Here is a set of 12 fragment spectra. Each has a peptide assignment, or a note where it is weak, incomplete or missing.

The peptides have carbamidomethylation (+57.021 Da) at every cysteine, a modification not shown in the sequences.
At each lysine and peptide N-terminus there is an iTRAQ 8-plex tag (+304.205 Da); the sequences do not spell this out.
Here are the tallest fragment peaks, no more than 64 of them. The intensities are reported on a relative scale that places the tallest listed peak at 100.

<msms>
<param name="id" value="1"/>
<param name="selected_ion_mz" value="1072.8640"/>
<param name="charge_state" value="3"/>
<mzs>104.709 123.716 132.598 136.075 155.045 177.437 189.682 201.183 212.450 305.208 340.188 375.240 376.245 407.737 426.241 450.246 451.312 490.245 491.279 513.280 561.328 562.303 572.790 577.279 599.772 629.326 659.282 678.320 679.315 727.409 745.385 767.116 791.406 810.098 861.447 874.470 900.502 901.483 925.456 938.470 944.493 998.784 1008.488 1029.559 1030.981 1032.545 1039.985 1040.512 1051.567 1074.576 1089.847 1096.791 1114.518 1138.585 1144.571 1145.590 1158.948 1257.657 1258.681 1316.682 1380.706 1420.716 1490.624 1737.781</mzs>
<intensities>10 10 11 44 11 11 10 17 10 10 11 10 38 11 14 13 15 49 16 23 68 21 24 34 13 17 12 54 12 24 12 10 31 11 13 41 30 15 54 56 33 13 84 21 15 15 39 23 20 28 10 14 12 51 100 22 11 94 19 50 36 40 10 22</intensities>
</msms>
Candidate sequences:
  ANAPLEQ[+0.9840]DLYSDDVGNASLFLTSPM[+15.9949]AR (75%)
  AN[+0.9840]APLEQDLYSDDVGNASLFLTSPM[+15.9949]AR (20%)
Fragment matches (first sequence): 490.245 = y4, 577.279 = y5, 678.320 = y6, 791.406 = y7, 938.470 = y8, 1051.567 = y9, 1138.585 = y10, 1380.706 = y13, 376.245 = b1, 561.328 = b3, 900.502 = b6, 1029.559 = b7, 1144.571 = b8, 1257.657 = b9, 1420.716 = b10, 1737.781 = b13, 426.241 = y4-CH4SO, 727.409 = y7-CH4SO, 874.470 = y8-CH4SO, 1316.682 = y13-CH4SO, 136.075 = Imm-Y

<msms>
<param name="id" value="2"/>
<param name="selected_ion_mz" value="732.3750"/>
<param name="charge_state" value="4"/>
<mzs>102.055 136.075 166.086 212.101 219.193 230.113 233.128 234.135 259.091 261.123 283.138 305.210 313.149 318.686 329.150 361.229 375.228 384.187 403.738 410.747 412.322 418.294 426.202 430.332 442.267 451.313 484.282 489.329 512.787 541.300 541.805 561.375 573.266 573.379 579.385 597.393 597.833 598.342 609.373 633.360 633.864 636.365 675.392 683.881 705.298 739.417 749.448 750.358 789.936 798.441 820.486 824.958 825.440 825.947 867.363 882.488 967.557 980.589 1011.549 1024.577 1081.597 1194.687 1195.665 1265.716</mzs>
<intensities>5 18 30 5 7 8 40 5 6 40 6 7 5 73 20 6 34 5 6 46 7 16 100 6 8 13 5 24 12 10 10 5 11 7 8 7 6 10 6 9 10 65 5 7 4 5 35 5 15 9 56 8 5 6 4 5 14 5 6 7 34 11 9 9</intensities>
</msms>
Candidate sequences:
  LAM[+15.9949]LAFGGIATQTALGEATQSFPYF with an M+1 precursor (65%)
  LAM[+15.9949]LAFGGIATQTALGEATQ[+0.9840]SFPYF (25%)
Fragment matches (first sequence): 166.086 = y1, 329.150 = y2, 426.202 = y3, 573.266 = y4, 418.294 = b1, 489.329 = b2, 636.365 = b3, 749.448 = b4, 820.486 = b5, 967.557 = b6, 1024.577 = b7, 1081.597 = b8, 1194.687 = b9, 1265.716 = b10, 212.101 = internal TQ-H2O, 230.113 = internal TQ, 261.123 = internal M[+15.9949]L, 102.055 = Imm-E, 136.075 = Imm-Y, 305.210 = cleaved tag

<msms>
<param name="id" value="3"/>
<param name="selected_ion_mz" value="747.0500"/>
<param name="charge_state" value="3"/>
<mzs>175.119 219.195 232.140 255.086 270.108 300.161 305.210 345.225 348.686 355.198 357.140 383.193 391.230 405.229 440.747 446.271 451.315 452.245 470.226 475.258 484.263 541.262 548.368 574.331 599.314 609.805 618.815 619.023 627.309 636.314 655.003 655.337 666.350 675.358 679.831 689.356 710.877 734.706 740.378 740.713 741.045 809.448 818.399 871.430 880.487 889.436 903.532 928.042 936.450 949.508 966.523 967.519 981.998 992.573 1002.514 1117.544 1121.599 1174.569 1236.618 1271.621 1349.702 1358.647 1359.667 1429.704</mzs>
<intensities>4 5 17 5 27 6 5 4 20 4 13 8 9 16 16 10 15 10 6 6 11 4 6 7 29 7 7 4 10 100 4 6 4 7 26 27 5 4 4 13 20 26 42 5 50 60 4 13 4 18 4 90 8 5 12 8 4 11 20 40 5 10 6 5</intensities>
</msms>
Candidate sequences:
  M[+15.9949]FPLASPGDLAEDQTLGR with an M+1 precursor (99%)
Order not fixed by the main ion series: P3-L4
Fragment matches: 175.119 = y1, 232.140 = y2, 345.225 = y3, 446.271 = y4, 574.331 = y5, 689.356 = y6, 818.399 = y7, 889.436 = y8, 1002.514 = y9, 1117.544 = y10, 1174.569 = y11, 1271.621 = y12, 636.314 = y12^2, 1358.647 = y13, 679.831 = y13^2, 1429.704 = y14, 452.245 = b1, 599.314 = b2, 809.448 = b4, 880.487 = b5, 967.519 = b6, 1121.599 = b8, 1236.618 = b9, 1349.702 = b10, 871.430 = y8-H2O, 627.309 = y12-H2O^2, 949.508 = b6-H2O, 740.713 = precursor-H2O^3, 741.045 = precursor-NH3^3, 270.108 = internal PGD, 357.140 = internal SPGD, 383.193 = internal PGDL, 305.210 = cleaved tag

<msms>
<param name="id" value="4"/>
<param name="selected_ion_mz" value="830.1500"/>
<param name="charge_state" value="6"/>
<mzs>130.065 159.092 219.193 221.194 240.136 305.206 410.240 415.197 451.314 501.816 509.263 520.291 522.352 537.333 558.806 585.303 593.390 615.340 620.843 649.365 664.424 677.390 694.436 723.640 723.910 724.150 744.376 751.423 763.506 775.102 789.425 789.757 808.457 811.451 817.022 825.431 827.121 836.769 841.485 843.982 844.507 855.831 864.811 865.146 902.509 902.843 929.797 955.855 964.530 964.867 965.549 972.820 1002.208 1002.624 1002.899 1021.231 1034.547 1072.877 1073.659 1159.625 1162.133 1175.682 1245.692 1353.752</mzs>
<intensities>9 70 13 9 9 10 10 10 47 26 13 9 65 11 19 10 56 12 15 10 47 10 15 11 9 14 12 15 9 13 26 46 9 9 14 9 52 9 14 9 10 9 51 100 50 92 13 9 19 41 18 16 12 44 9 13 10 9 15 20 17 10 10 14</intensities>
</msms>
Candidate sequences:
  TIDAHDALLKSGPM[+15.9949]YQLLLWIGLWDLIVTAPAAVAAAK with an M+1 precursor (45%)
  TIDAHDALLKSGPM[+15.9949]YQ[+0.9840]LLLWIGLWDLIVTAPAAVAAAK (20%)
  TIDAHDALLKSGPMYQLLLW[+15.9949]IGLWDLIVTAPAAVAAAK with an M+1 precursor (10%)
  TIDAHDALLKSGPMYQLLLWIGLW[+15.9949]DLIVTAPAAVAAAK with an M+1 precursor (10%)
Fragment matches (first sequence): 451.314 = y1, 522.352 = y2, 593.390 = y3, 664.424 = y4, 763.506 = y5, 1002.624 = y8, 501.816 = y8^2, 1073.659 = y9, 537.333 = y9^2, 789.425 = b16^3, 827.121 = b17^3, 864.811 = b18^3, 902.509 = b19^3, 964.530 = b20^3, 1021.231 = b22^3, 410.240 = internal PAAVA, 415.197 = internal LWD, 159.092 = Imm-W, 789.757 = b16^3 iso1, 865.146 = b18^3 iso1, 902.843 = b19^3 iso1, 964.867 = b20^3 iso1

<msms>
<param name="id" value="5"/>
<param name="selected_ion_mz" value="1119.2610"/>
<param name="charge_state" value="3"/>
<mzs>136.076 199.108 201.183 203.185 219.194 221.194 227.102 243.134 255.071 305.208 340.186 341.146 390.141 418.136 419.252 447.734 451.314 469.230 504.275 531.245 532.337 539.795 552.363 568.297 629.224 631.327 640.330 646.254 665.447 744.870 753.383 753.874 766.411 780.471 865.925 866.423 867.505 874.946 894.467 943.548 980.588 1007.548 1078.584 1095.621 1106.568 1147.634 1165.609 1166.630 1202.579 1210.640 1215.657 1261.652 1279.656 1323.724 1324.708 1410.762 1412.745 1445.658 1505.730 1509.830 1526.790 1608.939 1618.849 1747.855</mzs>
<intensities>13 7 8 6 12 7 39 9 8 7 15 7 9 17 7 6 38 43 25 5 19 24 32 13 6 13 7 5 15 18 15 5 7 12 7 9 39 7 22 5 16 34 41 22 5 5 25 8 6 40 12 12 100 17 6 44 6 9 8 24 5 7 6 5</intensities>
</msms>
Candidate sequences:
  NISM[+15.9949]QIASNPEIQVVSLDDISDLTK with an M+1 precursor (60%)
  NISM[+15.9949]QIASNPEIQ[+0.9840]VVSLDDISDLTK (40%)
Fragment matches (first sequence): 451.314 = y1, 552.363 = y2, 665.447 = y3, 780.471 = y4, 867.505 = y5, 980.588 = y6, 1095.621 = y7, 1210.640 = y8, 1323.724 = y9, 1410.762 = y10, 1509.830 = y11, 419.252 = b1, 532.337 = b2, 766.411 = b4, 894.467 = b5, 1007.548 = b6, 1078.584 = b7, 1165.609 = b8, 1279.656 = b9, 1505.730 = b11, 1618.849 = b12, 539.795 = y7-NH3^2, 943.548 = b6-CH4SO, 1215.657 = b9-CH4SO, 1261.652 = b9-H2O, 199.108 = internal PE-CO, 227.102 = internal PE, 243.134 = internal EI, 340.186 = internal PEI, 341.146 = internal NPE

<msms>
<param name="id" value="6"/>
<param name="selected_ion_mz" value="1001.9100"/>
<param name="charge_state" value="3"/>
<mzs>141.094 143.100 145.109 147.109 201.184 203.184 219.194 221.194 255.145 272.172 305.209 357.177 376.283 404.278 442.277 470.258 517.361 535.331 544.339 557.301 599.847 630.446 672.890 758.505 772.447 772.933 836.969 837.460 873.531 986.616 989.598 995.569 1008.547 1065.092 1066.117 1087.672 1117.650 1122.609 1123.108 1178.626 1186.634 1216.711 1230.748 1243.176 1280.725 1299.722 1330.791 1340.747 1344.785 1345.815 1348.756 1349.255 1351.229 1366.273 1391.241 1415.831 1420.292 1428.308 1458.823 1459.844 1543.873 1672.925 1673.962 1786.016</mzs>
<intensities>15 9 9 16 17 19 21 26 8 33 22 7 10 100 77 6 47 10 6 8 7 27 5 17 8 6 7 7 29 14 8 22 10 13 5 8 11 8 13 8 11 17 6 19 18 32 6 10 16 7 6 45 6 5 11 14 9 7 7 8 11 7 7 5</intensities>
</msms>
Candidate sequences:
  VILQDITELEQANLQKDGIPR with an M+2 precursor (99%)
Order not fixed by the main ion series: G18-I19, P20-R21
Fragment matches: 272.172 = y2, 442.277 = y4, 557.301 = y5, 989.598 = y6, 1117.650 = y7, 1230.748 = y8, 1344.785 = y9, 672.890 = y9^2, 1415.831 = y10, 1543.873 = y11, 772.447 = y11^2, 1672.925 = y12, 836.969 = y12^2, 1786.016 = y13, 1008.547 = y15^2, 1065.092 = y16^2, 1122.609 = y17^2, 1186.634 = y18^2, 1243.176 = y19^2, 1299.722 = y20^2, 404.278 = b1, 517.361 = b2, 630.446 = b3, 758.505 = b4, 873.531 = b5, 986.616 = b6, 1087.672 = b7, 1216.711 = b8, 1458.823 = b10, 1280.725 = b17^2, 255.145 = y2-NH3, 376.283 = a1, 995.569 = precursor-NH3^3, 357.177 = internal LQD, 470.258 = internal ILQD, 305.209 = cleaved tag, 1123.108 = y17^2 iso1

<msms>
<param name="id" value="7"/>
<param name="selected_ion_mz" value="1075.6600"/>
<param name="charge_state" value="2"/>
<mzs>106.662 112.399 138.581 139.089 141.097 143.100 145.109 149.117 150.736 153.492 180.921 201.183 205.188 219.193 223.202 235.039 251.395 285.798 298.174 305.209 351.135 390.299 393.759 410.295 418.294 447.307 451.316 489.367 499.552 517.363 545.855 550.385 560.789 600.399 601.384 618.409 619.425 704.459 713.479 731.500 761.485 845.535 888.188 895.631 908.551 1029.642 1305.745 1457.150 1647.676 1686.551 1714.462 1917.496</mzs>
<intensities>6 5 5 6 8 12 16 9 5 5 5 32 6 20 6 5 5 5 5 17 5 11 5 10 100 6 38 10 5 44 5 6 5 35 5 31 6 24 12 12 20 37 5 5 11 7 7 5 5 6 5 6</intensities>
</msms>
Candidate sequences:
  LVTINPSLVFGPGVK with an M+1 precursor (99%)
Order not fixed by the main ion series: P6-S7, L8-V9, P12-G13
Fragment matches: 451.316 = y1, 550.385 = y2, 704.459 = y4, 761.485 = y5, 908.551 = y6, 418.294 = b1, 517.363 = b2, 618.409 = b3, 731.500 = b4, 845.535 = b5, 1029.642 = b7, 600.399 = b3-H2O, 713.479 = b4-H2O, 390.299 = a1, 489.367 = a2, 298.174 = internal PSL, 305.209 = cleaved tag

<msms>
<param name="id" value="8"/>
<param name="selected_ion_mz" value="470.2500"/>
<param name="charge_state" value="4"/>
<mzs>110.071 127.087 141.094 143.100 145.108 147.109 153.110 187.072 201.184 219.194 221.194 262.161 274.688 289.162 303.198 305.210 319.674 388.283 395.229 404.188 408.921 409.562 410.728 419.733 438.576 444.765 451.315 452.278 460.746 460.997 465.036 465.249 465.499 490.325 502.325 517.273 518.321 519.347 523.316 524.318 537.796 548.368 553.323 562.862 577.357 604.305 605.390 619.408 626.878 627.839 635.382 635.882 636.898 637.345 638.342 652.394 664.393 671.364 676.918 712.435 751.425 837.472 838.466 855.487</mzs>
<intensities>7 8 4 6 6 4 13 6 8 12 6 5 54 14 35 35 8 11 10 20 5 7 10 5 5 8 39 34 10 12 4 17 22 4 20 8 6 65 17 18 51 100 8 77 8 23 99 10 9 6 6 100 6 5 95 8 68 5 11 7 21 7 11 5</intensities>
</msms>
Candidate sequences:
  TFVHVADPTSIDNR with an M+2 precursor (98%)
Order not fixed by the main ion series: T1-F2, A6-D7, P8-T9, N13-R14
Fragment matches: 289.162 = y2, 404.188 = y3, 517.273 = y4, 604.305 = y5, 553.323 = b2, 652.394 = b3, 395.229 = b4^2, 444.765 = b5^2, 537.796 = b7^2, 627.839 = b9-H2O^2, 671.364 = b10-H2O^2, 465.249 = precursor-H2O^4, 465.499 = precursor-NH3^4, 110.071 = Imm-H, 305.210 = cleaved tag

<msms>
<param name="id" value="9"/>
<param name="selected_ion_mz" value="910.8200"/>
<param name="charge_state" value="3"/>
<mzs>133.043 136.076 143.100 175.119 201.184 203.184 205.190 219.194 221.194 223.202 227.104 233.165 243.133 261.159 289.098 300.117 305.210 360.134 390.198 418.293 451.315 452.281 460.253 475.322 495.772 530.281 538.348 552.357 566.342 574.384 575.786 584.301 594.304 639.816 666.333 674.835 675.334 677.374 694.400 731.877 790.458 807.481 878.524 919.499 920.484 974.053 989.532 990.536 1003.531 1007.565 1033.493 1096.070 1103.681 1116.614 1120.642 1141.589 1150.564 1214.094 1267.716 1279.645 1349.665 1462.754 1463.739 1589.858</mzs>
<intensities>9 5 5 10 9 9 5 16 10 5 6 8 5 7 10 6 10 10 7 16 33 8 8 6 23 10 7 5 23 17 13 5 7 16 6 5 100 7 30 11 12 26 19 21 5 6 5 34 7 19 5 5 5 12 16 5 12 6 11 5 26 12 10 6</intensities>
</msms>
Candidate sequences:
  LGVSEEACQALFLEAIQDK with an M+1 precursor (99%)
Order not fixed by the main ion series: S4-E5, Q9-A10
Fragment matches: 451.315 = y1, 566.342 = y2, 694.400 = y3, 807.481 = y4, 878.524 = y5, 1007.565 = y6, 1120.642 = y7, 1267.716 = y8, 418.293 = b1, 475.322 = b2, 574.384 = b3, 790.458 = b5, 919.499 = b6, 990.536 = b7, 1150.564 = b8, 1349.665 = b10, 1462.754 = b11, 677.374 = y3-NH3, 495.772 = y6-NH3^2, 233.165 = internal LF-CO, 243.133 = internal LE, 261.159 = internal LF, 360.134 = internal ACQ, 390.198 = internal FLE, 460.253 = internal QALF, 133.043 = Imm-C(cam), 305.210 = cleaved tag

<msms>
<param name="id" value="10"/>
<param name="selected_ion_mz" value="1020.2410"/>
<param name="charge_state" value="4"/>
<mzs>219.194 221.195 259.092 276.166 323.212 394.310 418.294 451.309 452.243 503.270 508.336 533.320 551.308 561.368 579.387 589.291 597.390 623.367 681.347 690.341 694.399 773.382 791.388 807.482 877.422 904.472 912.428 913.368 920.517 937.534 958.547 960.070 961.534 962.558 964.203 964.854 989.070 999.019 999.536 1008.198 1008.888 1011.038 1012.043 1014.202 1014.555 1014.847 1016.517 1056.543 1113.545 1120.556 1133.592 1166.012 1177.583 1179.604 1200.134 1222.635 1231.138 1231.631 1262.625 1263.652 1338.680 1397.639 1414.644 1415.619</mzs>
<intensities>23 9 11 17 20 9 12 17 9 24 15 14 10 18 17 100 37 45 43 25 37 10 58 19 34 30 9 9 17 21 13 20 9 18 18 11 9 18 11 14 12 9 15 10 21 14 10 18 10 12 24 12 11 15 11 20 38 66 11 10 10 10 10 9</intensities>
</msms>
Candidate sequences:
  M[+31.9898]VNPNLDGLEGNYSGLVDESFDLETQLTTPTDTR (40%)
Fragment matches: 276.166 = y2, 589.291 = y5, 690.341 = y6, 791.388 = y7, 904.472 = y8, 1133.592 = y10, 1262.625 = y11, 681.347 = b3, 1120.556 = b7, 1177.583 = b8, 773.382 = y7-H2O

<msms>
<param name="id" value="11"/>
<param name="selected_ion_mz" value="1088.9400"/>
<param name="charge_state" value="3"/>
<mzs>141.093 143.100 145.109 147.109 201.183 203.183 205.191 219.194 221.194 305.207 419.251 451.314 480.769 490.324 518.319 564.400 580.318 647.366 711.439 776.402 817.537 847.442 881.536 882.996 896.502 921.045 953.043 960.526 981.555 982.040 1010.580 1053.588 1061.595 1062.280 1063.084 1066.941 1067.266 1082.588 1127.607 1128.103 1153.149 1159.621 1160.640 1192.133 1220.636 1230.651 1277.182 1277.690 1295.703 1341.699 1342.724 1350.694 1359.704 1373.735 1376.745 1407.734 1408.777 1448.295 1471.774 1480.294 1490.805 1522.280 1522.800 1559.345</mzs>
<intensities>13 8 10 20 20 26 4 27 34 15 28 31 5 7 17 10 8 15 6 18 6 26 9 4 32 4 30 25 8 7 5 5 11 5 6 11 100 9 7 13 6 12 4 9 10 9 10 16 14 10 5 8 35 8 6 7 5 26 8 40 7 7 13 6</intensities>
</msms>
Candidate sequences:
  NVEEAIQAAEKIGYEEGLM[+15.9949]IK with an M+1 precursor (99%)
Order not fixed by the main ion series: Q7-A8
Fragment matches: 451.314 = y1, 564.400 = y2, 711.439 = y3, 881.536 = y5, 1010.580 = y6, 1373.735 = y19^2, 419.251 = b1, 518.319 = b2, 647.366 = b3, 776.402 = b4, 847.442 = b5, 960.526 = b6, 1159.621 = b8, 1230.651 = b9, 1359.704 = b10, 896.502 = b11^2, 953.043 = b12^2, 981.555 = b13^2, 1063.084 = b14^2, 1127.607 = b15^2, 1192.133 = b16^2, 1220.636 = b17^2, 1277.182 = b18^2, 1350.694 = b19^2, 817.537 = y5-CH4SO, 1295.703 = y9-CH4SO, 1341.699 = b10-H2O, 490.324 = a2, 1067.266 = precursor-CH4SO^3, 1082.588 = precursor-H2O^3, 1128.103 = b15^2 iso1, 1277.690 = b18^2 iso1

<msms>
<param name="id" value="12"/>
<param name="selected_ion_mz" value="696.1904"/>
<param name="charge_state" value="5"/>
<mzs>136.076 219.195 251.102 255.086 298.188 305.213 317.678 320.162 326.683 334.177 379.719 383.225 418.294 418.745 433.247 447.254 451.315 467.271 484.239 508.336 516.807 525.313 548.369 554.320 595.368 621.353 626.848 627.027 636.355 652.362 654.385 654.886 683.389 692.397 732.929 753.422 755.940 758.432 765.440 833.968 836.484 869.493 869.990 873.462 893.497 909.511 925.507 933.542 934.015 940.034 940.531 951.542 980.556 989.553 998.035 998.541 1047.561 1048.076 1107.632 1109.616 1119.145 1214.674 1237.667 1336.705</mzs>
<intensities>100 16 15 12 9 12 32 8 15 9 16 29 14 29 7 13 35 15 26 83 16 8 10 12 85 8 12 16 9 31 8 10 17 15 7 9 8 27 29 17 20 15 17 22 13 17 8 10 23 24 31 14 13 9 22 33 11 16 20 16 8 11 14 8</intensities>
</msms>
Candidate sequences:
  ISM[+31.9898]LAVVGYLVQEAGVRLPGTIDYSGK (80%)
Fragment matches: 451.315 = y1, 508.336 = y2, 595.368 = y3, 298.188 = y3^2, 758.432 = y4, 379.719 = y4^2, 873.462 = y5, 833.968 = y13^2, 869.493 = y14^2, 934.015 = y15^2, 998.035 = y16^2, 1047.561 = y17^2, 418.294 = b1, 951.542 = b6, 1107.632 = b8, 933.542 = b6-H2O, 1109.616 = b18-H2O^2, 1237.667 = b21-NH3^2, 251.102 = internal YS, 334.177 = internal GYL, 484.239 = internal PGTID, 136.076 = Imm-Y, 305.213 = cleaved tag, 869.990 = y14^2 iso1, 998.541 = y16^2 iso1

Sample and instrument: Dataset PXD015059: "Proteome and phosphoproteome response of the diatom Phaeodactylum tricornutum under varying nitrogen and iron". The biological source of the sample is Phaeodactylum tricornutum. Enzyme: trypsin. Measurements were performed with LTQ Orbitrap Velos as the instrument.